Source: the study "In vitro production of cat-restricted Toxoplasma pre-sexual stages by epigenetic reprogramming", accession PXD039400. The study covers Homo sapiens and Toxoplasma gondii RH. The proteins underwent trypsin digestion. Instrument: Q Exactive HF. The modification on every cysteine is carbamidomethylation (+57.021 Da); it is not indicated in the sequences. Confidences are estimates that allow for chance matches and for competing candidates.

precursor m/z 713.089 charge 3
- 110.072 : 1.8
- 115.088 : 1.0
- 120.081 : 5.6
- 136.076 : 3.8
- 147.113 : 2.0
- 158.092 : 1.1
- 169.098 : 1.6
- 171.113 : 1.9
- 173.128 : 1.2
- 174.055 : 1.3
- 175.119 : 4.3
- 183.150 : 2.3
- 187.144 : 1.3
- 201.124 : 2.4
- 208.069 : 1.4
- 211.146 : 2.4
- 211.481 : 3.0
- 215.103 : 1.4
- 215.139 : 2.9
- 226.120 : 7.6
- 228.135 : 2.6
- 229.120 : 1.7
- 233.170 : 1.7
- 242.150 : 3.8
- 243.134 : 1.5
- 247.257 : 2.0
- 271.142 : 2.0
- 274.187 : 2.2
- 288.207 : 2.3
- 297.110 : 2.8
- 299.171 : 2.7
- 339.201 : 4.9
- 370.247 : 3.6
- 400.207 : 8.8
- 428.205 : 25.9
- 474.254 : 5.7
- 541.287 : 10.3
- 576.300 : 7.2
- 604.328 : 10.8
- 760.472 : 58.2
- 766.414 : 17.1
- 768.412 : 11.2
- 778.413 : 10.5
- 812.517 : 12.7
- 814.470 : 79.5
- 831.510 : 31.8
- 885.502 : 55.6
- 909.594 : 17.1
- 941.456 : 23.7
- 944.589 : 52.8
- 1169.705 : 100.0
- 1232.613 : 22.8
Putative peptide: QAALELASLAPQLAPILYVR
Confidence in the match: probable
Formula: C99H165N25O27 | Calculated mass: 2136.2307 Da | Explained intensity: 47% | Cleavages seen: 7 of 19 | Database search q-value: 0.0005 | Organism: Toxoplasma gondii | Observed mass: 2136.245 Da | Order not fixed by the main ion series: Q1-A3, L4-A10, P11-Q12, P15-Y18
Marked peaks:
136.076 Imm-Y
158.092 y1-NH3
169.098 internal AP
173.128 internal SL-CO
175.119 y1
183.150 internal PI-CO
201.124 internal SL
211.146 internal PI
215.139 internal LE-CO
226.120 internal PQ
242.150 internal QL
243.134 internal LE
271.142 b3
274.187 y2
339.201 internal PQL
760.472 y6
766.414 b8-H2O
831.510 y7
944.589 y8
1169.705 y10